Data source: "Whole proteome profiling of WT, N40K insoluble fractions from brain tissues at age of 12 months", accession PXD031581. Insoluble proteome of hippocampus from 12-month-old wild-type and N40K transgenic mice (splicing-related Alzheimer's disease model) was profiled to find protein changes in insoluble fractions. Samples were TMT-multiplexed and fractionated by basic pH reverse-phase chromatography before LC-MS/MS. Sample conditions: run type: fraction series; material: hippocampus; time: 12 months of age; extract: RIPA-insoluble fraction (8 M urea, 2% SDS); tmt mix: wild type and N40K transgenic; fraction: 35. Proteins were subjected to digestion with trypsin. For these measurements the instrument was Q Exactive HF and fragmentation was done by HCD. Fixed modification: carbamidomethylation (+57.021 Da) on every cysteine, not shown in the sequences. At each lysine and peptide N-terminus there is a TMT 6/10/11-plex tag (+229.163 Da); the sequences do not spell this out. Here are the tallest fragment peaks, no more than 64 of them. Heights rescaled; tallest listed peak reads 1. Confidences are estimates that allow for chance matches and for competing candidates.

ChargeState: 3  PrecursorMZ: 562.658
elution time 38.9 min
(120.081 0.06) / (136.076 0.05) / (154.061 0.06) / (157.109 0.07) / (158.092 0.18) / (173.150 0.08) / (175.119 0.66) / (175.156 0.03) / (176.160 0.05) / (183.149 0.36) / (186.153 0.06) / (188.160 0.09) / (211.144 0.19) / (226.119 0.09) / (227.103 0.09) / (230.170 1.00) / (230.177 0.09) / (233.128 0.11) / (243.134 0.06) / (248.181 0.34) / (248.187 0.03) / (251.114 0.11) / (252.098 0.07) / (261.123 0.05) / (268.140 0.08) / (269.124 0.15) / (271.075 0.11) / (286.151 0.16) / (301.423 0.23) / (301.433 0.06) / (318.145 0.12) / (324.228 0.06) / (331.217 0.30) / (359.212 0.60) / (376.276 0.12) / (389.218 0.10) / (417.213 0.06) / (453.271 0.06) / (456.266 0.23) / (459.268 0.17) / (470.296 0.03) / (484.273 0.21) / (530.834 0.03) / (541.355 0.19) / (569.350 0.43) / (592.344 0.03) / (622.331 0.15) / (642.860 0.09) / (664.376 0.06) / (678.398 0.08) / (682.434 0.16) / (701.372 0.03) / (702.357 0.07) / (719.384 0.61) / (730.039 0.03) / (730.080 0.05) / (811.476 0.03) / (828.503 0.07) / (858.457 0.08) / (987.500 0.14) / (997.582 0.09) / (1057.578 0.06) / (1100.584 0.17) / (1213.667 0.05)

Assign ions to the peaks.
y1 175.12, y4 459.27, y5 622.33, y6 719.38, y11 2+ 664.38, b1 359.21, b2 456.27, b3 569.35, b4 682.43, b5 811.48, b9 2+ 642.86, y1-H2O 157.11, y1-NH3 158.09, y2-NH3 286.15, y6-NH3 702.36, y7-NH3 858.46, y8-NH3 987.50, y9-NH3 1100.58, y10-NH3 1213.67, a1 331.22, a3 541.36, int. PI-CO 183.15, int. PI 211.14, int. PY-CO 233.13, int. LE 243.13, int. PY 261.12, int. PYG 318.15, int. PIL 324.23, int. PYGV 417.21, int. PILE 453.27, Imm-Y 136.08, intact tag 230.17

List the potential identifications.
1) EPILERPYGVQR 0.99

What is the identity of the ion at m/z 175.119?
The ion at m/z 175.119 is y1, corresponding to the last residue (R), charge 1+.

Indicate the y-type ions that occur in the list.
y1, y4, y5, y6 and y11.

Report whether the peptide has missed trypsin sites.
No missed sites.

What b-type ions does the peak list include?
b1, b2, b3, b4, b5 and b9.